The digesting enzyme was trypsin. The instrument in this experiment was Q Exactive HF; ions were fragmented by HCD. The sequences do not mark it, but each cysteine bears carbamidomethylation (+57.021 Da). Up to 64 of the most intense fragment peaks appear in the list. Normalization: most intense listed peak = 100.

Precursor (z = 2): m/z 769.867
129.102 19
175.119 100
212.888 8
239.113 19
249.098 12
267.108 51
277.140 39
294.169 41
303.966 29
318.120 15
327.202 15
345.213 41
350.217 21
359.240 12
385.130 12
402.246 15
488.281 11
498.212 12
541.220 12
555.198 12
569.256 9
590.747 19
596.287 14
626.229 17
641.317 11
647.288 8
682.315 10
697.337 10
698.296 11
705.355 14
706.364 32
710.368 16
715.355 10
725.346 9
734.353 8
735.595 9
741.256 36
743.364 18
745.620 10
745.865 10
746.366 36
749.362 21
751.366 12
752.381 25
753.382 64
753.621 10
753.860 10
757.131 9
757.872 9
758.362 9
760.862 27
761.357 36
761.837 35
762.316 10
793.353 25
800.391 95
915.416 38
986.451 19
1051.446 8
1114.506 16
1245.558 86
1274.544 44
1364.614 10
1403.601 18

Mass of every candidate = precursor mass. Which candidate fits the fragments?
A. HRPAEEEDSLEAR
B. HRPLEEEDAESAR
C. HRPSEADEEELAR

Choose C, HRPSEADEEELAR. Matching b and y ions: 7 for A, 5 for B and 11 for C.

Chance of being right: 99%
Peak assignments:
y1+: 175.119
y11+: 1245.558
b2+: 294.169
b2-NH3+: 277.140
y8-NH3+: 915.416
parent-NH3++: 761.357
y6+: 746.366
parent-H2O++: 760.862
b7+: 793.353
b10++: 590.747
y3+: 359.240
y4+: 488.281
b12+: 1364.614
b9+: 1051.446
b11++: 647.288